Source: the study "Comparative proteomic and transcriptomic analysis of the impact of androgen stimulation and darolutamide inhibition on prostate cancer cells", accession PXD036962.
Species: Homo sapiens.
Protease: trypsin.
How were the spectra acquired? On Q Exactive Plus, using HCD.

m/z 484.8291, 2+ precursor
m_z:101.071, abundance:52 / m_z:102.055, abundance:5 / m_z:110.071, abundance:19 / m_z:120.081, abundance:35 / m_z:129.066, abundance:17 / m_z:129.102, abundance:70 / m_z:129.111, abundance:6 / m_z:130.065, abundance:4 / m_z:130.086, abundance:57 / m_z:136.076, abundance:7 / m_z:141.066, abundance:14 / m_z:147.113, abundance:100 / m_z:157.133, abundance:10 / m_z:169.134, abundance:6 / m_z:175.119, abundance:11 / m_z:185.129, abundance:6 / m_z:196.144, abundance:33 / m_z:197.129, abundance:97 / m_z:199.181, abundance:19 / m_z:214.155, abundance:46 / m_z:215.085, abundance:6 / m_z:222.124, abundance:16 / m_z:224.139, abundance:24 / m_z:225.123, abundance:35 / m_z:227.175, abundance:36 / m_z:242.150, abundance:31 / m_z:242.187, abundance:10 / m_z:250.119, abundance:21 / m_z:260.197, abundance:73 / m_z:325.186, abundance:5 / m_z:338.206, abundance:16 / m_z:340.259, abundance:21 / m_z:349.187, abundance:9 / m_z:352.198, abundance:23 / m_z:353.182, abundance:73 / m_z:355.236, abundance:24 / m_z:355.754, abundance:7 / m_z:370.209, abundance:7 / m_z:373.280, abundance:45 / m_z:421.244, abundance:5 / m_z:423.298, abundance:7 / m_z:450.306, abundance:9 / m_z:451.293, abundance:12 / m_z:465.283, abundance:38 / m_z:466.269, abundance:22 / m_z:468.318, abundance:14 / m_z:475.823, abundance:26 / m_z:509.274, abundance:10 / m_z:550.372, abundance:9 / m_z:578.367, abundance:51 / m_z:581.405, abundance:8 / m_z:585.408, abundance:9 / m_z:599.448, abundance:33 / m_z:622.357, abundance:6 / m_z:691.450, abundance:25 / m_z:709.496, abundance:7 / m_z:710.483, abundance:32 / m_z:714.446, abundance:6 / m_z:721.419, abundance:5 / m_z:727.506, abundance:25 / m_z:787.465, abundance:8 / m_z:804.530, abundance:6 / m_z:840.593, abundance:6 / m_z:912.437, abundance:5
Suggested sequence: QLQLLLLK, 0.65 / QLQLILLK, 0.35
Leucine and isoleucine cannot be told apart here.
Measured neutral mass: 967.644 Da
Fragment ions, taking the likeliest candidate: {"147.11": "y1", "260.20": "y2", "373.28": "y3", "599.45": "y5", "727.51": "y6", "840.59": "y7", "242.15": "b2", "370.21": "b3", "129.10": "y1-H2O", "130.09": "y1-NH3", "242.19": "y2-H2O", "710.48": "y6-NH3", "224.14": "b2-H2O", "225.12": "b2-NH3", "352.20": "b3-H2O", "353.18": "b3-NH3", "465.28": "b4-H2O", "466.27": "b4-NH3", "578.37": "b5-H2O", "691.45": "b6-H2O", "804.53": "b7-H2O", "101.07": "a1", "214.16": "a2", "475.82": "prec-H2O^2+", "199.18": "int. LL-CO", "227.18": "int. LL", "340.26": "int. LLL", "355.24": "int. LQL", "468.32": "int. LQLL"}